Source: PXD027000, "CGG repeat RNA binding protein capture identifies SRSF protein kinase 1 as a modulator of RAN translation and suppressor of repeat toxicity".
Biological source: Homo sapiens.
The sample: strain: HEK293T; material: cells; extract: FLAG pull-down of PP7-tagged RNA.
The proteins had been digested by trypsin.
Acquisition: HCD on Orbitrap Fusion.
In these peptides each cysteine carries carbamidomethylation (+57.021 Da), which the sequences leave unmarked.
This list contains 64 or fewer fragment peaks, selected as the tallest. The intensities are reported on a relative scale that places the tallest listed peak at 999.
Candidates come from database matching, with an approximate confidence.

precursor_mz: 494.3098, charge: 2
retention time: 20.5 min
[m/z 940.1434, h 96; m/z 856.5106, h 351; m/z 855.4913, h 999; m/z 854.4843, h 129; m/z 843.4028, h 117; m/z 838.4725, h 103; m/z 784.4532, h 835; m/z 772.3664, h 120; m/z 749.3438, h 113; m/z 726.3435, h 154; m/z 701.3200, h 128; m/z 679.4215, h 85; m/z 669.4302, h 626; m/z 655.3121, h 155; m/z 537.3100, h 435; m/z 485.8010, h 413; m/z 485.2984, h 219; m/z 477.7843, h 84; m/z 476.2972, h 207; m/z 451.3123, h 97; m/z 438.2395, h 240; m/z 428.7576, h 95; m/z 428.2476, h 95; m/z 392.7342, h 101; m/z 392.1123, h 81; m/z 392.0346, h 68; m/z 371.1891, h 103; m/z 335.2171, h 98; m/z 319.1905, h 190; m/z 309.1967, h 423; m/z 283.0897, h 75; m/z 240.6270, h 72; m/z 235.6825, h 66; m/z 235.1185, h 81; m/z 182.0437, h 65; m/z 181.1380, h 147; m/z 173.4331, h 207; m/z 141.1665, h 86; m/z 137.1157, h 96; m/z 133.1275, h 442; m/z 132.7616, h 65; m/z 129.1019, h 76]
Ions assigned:
181.1380 → y(1) +R[+6.0201]
309.1967 → y(2) +Q
438.2395 → y(3) +E
537.3100 → y(4) +V
669.4302 → y(5) +K[+4.0251]
335.2171 → y(5) 2+
784.4532 → y(6) +D
392.7342 → y(6) 2+
855.4913 → y(7) +A
428.2476 → y(7) 2+
319.1905 → b(3) +K[+4.0251]AD
451.3123 → b(4) +K[+4.0251]
679.4215 → b(6) +VE
838.4725 → y(7)-NH3
485.8010 → parent-NH3 2+
Plausible peptides:
1) K[+4.0251]ADK[+4.0251]VEQR[+6.0201] (very strong, 99%)
Matched intensity: 58%
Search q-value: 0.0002
Species: Homo sapiens